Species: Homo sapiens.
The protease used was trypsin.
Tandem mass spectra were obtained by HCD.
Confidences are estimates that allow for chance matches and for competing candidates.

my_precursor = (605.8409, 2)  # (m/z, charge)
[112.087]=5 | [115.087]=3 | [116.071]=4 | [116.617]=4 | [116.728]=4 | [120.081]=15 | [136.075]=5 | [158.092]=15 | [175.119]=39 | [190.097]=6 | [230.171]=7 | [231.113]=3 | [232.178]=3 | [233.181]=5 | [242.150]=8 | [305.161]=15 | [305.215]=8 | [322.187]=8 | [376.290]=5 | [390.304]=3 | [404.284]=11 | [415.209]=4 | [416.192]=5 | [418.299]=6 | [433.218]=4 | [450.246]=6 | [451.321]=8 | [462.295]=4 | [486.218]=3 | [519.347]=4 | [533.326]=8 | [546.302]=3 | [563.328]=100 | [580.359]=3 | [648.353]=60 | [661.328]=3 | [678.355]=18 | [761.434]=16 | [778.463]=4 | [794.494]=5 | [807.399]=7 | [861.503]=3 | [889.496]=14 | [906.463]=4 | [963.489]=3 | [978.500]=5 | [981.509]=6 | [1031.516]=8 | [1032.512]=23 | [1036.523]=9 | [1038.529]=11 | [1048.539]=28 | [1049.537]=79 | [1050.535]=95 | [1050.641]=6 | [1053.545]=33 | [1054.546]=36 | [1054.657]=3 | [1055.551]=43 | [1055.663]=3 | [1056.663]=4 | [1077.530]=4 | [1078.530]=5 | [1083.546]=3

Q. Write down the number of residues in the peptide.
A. A total of 7 residues.

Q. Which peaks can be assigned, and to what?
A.
* 563.328 = y4
* 648.353 = b3
* 175.119 = y1
* 678.355 = y5
* 761.434 = b4
* 158.092 = y1-NH3
* 120.081 = imm(F)
* 305.161 = y2-NH3
* 889.496 = b5
* 404.284 = b1
* 305.215 = cleaved tag
* 322.187 = y2
* 533.326 = b2
* 807.399 = y6
* 450.246 = y3
* 112.087 = imm(R-NH3)
* 376.290 = a1
* 433.218 = y3-NH3
* 546.302 = y4-NH3
* 861.503 = a5
* 486.218 = int(EDLQ)
* 661.328 = y5-NH3

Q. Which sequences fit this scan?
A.
#1 (+304.21)-VEDLQFR | near certain

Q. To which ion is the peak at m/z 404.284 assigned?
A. m/z 404.284 is labelled b1, which refers to the first residue (V), charge 1+.

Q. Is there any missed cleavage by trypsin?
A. No site was missed.

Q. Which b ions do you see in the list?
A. b1, b2, b3, b4 and b5.

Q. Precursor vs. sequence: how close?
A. -0.5 ppm, based on a calculated m/z of 605.8412.